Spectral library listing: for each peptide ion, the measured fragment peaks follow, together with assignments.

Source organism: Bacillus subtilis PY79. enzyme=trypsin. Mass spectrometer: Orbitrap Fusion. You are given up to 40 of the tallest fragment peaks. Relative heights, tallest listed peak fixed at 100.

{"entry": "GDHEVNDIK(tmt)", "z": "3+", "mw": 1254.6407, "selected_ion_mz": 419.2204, "data": [[102.055, 4, "immonium E"], [110.071, 17, "immonium H"], [115.087, 11], [136.076, 3], [143.082, 3], [175.119, 3], [201.124, 7], [230.171, 24, "tag ion"], [248.181, 9], [249.099, 3, "internal HE-H2O"], [259.264, 65], [267.109, 5, "internal HE"], [292.105, 9, "b3-H2O"], [310.115, 16, "b3"], [331.255, 4], [359.250, 3, "y1-NH3"], [375.274, 3], [376.277, 100, "y1"], [411.164, 5, "a4"], [421.148, 4, "b4-H2O"], [439.159, 19, "b4"], [447.314, 4], [472.253, 5], [486.269, 3], [489.361, 7, "y2"], [492.222, 3], [504.280, 4], [510.232, 7, "a5"], [513.336, 30], [529.311, 3], [538.228, 6, "b5"], [570.346, 3], [583.286, 3], [601.296, 9], [607.250, 3], [632.311, 3], [767.298, 4, "b7"], [984.581, 6], [1095.614, 3], [1113.625, 7]]}
Match probability: 99%

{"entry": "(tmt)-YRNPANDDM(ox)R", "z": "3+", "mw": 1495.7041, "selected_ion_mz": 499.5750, "data": [[175.119, 8, "y1"], [230.170, 5, "tag ion"], [258.156, 58, "y2-CH4SO"], [259.265, 31], [322.155, 10, "y2"], [373.184, 7, "y3-CH4SO"], [532.309, 6, "b2-NH3"], [549.335, 17, "b2"], [601.330, 4], [602.254, 11, "y5-CH4SO"], [618.357, 6], [635.382, 16, "a3"], [637.798, 6], [646.352, 41, "b3-NH3"], [663.378, 13, "b3"], [673.291, 6, "y6-CH4SO"], [770.344, 12, "y7-CH4SO"], [803.468, 9, "a5"], [814.442, 4, "b5-NH3"], [831.463, 6, "b5"], [884.388, 4, "y8-CH4SO"], [902.408, 5], [917.517, 6, "a6"], [945.512, 12, "b6"], [988.554, 7], [1017.435, 14], [1032.544, 9, "a7"], [1060.539, 35, "b7"], [1077.566, 4], [1103.581, 21], [1129.557, 5], [1147.571, 18, "a8"], [1158.542, 4, "b8-NH3"], [1175.564, 100, "b8"], [1258.593, 6], [1275.592, 24], [1289.655, 5], [1319.620, 7], [1360.692, 5], [1432.715, 70]]}
Match probability: 99%